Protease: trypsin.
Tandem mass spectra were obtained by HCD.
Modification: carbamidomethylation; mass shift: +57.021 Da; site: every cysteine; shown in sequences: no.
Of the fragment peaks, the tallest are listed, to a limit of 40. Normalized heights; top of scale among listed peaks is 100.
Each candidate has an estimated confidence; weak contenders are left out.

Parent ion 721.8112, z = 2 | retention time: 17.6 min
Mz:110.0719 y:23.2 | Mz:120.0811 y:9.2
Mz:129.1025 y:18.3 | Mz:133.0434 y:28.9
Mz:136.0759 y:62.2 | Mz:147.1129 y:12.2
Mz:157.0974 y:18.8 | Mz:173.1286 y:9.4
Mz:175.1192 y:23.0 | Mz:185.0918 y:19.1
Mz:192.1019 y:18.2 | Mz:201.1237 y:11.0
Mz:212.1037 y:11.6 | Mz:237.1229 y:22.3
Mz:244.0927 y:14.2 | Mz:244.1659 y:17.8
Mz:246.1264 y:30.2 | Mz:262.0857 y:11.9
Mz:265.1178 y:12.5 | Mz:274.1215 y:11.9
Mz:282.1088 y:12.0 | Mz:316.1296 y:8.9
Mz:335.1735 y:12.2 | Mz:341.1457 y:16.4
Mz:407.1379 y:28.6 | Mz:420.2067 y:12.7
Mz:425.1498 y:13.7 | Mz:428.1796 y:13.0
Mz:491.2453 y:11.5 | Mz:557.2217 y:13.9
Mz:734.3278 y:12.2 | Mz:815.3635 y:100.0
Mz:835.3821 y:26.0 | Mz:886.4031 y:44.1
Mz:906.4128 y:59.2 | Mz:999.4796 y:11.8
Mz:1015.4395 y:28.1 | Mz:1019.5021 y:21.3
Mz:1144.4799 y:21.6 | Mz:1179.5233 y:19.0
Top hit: SPNEEAPSGMMHR (high)
Elemental formula: C57H91N19O21S2 | Theoretical neutral mass: 1441.6078 Da | Explained intensity: 38% | Residues the ladder does not order: S1-P2, P7-H12
Ion assignments: immonium H (110.0719), a2 (157.0974), y1 (175.1192), b2 (185.0918), b3-NH3 (282.1088), internal PNE (341.1457), b4 (428.1796), b5 (557.2217), y7 (815.3635), y8 (886.4031), y9 (1015.4395), y10 (1144.4799)